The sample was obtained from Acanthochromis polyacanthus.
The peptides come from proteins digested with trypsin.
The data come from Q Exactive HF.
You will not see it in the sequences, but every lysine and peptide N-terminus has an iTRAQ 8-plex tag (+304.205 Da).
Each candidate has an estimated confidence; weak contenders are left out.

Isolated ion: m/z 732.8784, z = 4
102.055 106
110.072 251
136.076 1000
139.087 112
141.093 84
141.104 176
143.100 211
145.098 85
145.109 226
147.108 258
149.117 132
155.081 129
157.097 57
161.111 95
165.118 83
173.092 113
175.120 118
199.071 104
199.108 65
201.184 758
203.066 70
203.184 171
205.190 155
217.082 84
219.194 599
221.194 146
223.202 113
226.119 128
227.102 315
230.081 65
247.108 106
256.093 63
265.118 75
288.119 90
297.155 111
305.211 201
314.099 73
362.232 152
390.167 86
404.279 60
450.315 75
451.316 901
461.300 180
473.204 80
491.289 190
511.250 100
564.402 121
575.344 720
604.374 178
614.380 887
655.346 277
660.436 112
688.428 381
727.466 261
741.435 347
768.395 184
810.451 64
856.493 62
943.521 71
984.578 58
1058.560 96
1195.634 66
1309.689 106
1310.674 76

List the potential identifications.
WIHPEIDNPEYTADSEIYK
ID confidence: almost certain, 99%

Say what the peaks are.
136.076 -> imm. Y | 451.316 -> y1 | 614.380 -> y2 | 741.435 -> b3 | 655.346 -> b8++ | 727.466 -> y3 | 110.072 -> imm. H | 305.211 -> intact tag | 491.289 -> b1 | 768.395 -> b10++ | 604.374 -> b2 | 102.055 -> imm. E | 1309.689 -> b8 | 1058.560 -> y6 | 288.119 -> TAD internal | 390.167 -> PEY internal | 1195.634 -> b7 | 856.493 -> y4